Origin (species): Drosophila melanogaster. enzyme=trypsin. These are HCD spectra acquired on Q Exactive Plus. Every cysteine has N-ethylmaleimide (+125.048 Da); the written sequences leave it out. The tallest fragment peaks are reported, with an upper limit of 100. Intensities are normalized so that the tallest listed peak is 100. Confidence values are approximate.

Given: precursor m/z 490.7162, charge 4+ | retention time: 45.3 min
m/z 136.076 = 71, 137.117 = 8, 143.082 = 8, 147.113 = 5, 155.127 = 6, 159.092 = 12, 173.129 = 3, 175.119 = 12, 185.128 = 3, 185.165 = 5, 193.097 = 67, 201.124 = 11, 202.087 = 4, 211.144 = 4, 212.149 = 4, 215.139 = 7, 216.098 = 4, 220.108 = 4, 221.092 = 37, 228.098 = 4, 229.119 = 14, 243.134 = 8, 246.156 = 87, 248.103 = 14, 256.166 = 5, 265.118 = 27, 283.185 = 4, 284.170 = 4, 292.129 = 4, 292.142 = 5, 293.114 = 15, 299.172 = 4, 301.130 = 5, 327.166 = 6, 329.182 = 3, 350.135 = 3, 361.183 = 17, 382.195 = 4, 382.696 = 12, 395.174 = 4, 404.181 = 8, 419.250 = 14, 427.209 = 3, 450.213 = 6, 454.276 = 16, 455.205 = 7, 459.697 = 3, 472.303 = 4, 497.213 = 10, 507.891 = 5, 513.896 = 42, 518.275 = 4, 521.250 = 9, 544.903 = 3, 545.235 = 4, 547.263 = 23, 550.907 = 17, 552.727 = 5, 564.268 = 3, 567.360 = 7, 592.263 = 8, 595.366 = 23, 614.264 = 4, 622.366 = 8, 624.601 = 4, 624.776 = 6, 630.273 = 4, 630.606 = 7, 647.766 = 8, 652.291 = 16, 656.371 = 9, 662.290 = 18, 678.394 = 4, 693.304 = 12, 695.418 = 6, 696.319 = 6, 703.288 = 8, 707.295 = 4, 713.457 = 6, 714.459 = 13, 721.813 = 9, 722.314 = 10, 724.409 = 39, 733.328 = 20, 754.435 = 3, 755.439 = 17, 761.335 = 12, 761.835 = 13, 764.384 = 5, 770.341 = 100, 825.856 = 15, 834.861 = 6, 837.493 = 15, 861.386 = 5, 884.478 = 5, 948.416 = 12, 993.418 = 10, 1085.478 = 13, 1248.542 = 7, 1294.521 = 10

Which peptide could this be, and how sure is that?
1) AGYEPGHYHSQADWDAR (confidence 99%)

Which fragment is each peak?
136.08 imm. Y, 159.09 imm. W, 175.12 y1, 193.10 int GY-CO, 216.10 int SQ, 221.09 int GY, 246.16 y2, 265.12 int YE-CO, 292.13 b3, 292.14 int PGH, 293.11 int YE, 301.13 int HY, 350.14 int GYE, 361.18 y3, 455.21 int PGHY, 513.90 y13+++, 547.26 y4, 592.26 int PGHYH, 614.26 b11++, 624.78 y10++, 630.27 y16+++, 630.61 y16+++ 13C, 662.29 y5, 693.30 y11++, 707.30 b13++, 721.81 y12++, 722.31 y12++ 13C, 733.33 y6, 761.34 y13-H2O++, 761.84 y13-H2O++ 13C, 770.34 y13++, 825.86 y14-H2O++, 834.86 y14++, 861.39 y7, 948.42 y8, 1085.48 y9, 1248.54 y10

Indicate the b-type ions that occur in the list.
b3, b11 and b13.

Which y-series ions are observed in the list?
y1, y2, y3, y4, y5, y6, y7, y8, y9, y10, y11, y12, y13, y14 and y16.

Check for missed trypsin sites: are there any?
No missed cleavages.